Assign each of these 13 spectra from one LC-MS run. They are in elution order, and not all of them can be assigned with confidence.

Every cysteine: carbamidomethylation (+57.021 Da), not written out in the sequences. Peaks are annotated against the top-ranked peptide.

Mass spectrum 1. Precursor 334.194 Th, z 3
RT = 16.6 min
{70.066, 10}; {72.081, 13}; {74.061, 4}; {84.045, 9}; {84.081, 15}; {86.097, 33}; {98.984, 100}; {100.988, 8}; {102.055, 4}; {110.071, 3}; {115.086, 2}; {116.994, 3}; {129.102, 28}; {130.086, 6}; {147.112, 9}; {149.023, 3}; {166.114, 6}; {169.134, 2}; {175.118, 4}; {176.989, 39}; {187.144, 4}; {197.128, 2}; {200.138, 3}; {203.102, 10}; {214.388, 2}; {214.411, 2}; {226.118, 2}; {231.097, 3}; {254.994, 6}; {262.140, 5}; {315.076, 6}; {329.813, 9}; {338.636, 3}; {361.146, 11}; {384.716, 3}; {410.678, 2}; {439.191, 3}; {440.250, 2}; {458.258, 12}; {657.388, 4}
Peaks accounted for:
147.112,y1
74.061,y1++
262.140,y2
458.258,y4
657.388,y6
129.102,y1-H2O
130.086,y1-NH3
440.250,y4-H2O
384.716,y7-H2O++
197.128,b2-H2O
187.144,a2
70.066,P immonium
72.081,V immonium
84.045,E-H2O immonium
84.081,K-NH3 immonium
86.097,L/I immonium
102.055,E immonium
Peptide matches:
#1 LTEAKPVDK	75%
#2 other	25%

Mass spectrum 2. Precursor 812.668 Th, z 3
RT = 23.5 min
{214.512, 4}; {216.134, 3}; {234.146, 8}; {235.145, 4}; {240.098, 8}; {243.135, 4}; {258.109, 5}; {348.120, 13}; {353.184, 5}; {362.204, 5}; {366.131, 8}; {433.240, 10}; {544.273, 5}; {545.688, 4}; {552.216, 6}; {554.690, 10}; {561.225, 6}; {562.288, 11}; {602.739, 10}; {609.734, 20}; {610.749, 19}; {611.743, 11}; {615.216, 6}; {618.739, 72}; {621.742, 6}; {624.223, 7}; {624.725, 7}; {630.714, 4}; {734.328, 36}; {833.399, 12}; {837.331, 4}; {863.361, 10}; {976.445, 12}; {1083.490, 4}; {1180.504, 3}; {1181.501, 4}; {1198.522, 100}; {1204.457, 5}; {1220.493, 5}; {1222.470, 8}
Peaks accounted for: -
Peptide matches: no reliable match

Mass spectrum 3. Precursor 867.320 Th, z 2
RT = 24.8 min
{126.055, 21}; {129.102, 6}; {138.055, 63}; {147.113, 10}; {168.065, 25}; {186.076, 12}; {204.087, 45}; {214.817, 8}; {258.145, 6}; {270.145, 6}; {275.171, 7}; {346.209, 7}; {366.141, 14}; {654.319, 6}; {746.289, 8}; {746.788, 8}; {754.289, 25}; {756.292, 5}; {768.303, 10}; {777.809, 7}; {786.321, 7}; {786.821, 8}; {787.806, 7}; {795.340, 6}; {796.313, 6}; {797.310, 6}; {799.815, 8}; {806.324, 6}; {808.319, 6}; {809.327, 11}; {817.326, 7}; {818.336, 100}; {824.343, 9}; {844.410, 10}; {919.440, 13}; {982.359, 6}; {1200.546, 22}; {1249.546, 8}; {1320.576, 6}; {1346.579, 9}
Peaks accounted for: -
Peptide matches: none found

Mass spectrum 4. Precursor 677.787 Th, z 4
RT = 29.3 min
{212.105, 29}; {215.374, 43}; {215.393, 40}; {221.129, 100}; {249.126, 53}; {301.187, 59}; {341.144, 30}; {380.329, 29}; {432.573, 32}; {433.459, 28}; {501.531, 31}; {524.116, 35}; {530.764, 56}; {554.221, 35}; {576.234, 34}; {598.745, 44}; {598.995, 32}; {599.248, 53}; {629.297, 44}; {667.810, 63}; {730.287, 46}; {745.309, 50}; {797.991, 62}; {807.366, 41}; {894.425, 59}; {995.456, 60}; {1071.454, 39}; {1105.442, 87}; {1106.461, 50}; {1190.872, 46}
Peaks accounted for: -
Peptide matches: no reliable match

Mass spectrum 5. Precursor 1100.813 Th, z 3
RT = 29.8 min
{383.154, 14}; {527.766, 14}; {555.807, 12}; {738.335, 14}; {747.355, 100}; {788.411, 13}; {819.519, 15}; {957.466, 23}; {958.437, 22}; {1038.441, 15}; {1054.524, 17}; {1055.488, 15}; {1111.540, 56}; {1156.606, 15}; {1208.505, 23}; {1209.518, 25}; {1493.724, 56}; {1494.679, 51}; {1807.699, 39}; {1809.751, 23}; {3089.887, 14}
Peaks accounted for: -
Peptide matches: no confident match

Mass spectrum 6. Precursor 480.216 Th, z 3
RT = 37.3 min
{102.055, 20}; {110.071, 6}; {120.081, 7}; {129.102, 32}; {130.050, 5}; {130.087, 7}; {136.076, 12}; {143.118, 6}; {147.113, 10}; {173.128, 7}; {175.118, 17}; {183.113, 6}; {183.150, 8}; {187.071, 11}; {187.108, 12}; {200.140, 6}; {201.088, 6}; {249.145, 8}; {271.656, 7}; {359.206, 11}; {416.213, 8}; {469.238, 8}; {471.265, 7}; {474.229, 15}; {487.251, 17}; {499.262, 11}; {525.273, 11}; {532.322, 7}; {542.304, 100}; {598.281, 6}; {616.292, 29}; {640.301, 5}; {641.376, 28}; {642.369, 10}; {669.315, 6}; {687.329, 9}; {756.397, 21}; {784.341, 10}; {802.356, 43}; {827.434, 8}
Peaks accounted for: -
Peptide matches: unassigned

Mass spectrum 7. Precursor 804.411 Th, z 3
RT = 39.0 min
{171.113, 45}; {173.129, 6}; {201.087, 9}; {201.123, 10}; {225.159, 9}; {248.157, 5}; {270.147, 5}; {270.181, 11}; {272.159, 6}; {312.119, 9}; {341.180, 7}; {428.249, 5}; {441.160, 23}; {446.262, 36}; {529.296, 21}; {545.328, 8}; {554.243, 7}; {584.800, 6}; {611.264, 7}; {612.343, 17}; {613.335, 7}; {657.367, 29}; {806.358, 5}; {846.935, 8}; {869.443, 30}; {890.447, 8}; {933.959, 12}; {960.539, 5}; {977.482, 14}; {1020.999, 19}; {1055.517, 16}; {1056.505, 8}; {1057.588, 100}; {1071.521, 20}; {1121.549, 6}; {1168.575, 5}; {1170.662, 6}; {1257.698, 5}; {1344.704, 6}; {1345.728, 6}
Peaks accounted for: -
Peptide matches: unidentified

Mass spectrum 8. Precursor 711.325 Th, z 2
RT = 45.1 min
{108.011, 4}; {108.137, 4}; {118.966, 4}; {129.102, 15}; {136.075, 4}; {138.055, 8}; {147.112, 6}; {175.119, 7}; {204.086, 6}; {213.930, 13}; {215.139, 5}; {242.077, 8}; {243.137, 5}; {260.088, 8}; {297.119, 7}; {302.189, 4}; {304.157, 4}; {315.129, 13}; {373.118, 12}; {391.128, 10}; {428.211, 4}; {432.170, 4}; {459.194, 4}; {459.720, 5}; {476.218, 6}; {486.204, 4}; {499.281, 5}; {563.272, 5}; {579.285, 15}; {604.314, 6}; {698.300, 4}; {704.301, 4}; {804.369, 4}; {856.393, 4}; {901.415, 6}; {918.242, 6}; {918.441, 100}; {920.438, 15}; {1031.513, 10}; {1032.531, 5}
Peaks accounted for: -
Peptide matches: unassigned

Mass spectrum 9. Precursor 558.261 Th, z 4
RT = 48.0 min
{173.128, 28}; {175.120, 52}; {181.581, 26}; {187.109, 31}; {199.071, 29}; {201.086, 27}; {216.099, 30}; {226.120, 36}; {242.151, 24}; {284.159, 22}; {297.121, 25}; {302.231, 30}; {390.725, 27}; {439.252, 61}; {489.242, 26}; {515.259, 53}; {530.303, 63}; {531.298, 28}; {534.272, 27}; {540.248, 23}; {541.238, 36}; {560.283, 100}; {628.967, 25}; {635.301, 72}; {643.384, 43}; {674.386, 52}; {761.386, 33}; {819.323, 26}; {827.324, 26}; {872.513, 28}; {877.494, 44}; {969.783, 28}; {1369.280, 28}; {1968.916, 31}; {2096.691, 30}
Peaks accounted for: -
Peptide matches: none found

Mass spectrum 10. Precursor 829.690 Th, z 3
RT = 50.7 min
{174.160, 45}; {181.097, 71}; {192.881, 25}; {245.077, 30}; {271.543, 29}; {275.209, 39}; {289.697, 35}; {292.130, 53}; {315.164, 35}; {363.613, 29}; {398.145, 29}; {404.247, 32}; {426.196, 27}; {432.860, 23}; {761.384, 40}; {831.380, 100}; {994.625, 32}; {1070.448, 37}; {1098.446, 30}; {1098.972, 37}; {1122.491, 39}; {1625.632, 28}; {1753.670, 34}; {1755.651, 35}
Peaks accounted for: -
Peptide matches: no reliable match

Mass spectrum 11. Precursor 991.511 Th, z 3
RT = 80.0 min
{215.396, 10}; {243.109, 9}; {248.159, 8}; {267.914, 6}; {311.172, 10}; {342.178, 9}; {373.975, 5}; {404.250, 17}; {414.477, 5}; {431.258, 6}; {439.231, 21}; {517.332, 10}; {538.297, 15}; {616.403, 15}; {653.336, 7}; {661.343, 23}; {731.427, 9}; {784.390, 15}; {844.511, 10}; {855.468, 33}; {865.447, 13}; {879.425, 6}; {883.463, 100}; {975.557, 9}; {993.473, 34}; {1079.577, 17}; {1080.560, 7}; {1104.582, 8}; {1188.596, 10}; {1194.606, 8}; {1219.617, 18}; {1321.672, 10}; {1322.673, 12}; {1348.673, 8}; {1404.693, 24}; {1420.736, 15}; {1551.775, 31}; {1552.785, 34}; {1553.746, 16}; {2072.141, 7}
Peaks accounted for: -
Peptide matches: no peptide assigned

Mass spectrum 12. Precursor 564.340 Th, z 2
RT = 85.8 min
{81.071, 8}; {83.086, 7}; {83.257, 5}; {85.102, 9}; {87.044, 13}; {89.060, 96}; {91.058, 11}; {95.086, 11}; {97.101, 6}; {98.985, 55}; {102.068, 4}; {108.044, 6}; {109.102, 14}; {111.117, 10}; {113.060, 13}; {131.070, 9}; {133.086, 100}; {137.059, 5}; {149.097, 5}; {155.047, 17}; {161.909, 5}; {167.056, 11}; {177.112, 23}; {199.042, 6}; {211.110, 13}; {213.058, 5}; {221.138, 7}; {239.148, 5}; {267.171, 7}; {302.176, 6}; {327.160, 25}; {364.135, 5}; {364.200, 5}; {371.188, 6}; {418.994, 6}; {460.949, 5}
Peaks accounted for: -
Peptide matches: no reliable match

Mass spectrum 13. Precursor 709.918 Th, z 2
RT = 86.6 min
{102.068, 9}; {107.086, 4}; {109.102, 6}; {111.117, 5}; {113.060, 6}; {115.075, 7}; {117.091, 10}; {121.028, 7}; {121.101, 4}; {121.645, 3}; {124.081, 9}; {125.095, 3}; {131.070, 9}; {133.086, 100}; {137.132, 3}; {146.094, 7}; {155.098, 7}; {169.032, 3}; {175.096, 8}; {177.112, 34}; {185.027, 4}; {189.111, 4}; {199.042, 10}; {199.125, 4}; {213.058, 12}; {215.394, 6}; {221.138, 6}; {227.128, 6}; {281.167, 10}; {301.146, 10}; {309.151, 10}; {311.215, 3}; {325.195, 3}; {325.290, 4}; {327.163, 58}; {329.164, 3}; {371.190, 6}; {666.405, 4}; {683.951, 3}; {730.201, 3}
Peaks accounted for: -
Peptide matches: not identified

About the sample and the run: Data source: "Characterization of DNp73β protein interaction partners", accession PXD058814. Sample: Homo sapiens. Recorded for this sample: strain: Saos-2; material: cells; extract: co-immunoprecipitate. Digested with trypsin. Peptides were fragmented with HCD and the spectra were recorded on Q Exactive HF.